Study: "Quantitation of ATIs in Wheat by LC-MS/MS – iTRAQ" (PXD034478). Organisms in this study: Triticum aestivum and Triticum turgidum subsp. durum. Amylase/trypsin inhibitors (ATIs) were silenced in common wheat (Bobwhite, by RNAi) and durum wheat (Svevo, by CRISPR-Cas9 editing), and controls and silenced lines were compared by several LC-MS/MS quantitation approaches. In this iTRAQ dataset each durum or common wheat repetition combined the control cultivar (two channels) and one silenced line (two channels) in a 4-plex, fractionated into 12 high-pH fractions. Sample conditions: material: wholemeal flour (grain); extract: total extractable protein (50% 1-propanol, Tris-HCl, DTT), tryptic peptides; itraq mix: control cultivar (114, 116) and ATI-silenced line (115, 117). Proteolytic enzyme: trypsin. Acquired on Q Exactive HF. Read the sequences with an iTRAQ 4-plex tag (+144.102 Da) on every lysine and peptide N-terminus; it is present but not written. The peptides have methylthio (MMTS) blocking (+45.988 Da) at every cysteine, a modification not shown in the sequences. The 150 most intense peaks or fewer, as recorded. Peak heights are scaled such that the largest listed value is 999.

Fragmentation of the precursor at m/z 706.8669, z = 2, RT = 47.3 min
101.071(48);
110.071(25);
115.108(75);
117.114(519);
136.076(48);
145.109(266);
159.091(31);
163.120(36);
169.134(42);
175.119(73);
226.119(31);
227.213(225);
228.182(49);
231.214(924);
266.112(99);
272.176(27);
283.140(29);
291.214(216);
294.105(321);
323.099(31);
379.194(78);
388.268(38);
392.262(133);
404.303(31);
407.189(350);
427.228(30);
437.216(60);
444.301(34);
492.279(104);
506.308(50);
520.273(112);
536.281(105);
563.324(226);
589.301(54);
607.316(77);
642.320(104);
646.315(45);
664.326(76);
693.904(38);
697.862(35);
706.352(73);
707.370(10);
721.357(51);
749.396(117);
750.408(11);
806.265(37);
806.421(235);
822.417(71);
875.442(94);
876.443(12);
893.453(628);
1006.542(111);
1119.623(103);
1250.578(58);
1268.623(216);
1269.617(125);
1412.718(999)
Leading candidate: CLISGWGNTK (secure)
Mods: only the fixed ones | Elemental formula: C56[13C]6H101N15[15N]2O16S2 | Mass error: -0.2 ppm | Bond coverage: 9 of 9 | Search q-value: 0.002 | Cleavage: one end was not made by the enzyme | Order not fixed by the main ion series: none
Peaks accounted for: precursor 1412.718, y7 893.453, reporter 117.114, b2 407.189, b1 294.105, whole tag 145.109, y6 806.421, y4 563.324, y1 291.214, y2 392.262, y5 749.396, b3 520.273, y8 1006.542, a3 492.279, y9 1119.623, a1 266.112, y7-H2O 875.442, a2 379.194, b5 664.326, reporter 115.108, b4-H2O 589.301, y3 506.308, b5-H2O 646.315, precursor-H2O^2 697.862, imm(W) 159.091, y7-H2O M+1 876.443